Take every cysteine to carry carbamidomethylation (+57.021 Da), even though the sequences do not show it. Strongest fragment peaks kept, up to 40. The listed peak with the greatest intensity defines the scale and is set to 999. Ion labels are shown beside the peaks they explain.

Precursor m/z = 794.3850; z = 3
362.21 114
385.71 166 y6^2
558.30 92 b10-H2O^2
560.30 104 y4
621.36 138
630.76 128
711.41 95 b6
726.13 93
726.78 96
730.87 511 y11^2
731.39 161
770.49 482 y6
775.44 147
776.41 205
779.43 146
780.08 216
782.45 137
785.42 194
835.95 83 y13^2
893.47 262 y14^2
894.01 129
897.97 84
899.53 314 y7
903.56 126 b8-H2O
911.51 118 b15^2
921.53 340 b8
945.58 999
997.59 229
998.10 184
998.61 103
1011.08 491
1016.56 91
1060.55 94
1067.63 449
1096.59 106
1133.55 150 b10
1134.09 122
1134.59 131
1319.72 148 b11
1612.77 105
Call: LATYFDPLPDWYEPLEQQR [confident, 99%]
Modifications: none | Intensity explained: 37% | Bond coverage: 8 of 18 | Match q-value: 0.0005 | Neutral mass: 2380.133 Da

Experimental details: Source organism: Acidithiobacillus caldus. Sample details: material: planktonic cells. Enzymatic digestion was performed using trypsin. What were the spectra measured on? LTQ Orbitrap Elite. Fragments were measured at unit resolution, so match them within 0.5 m/z.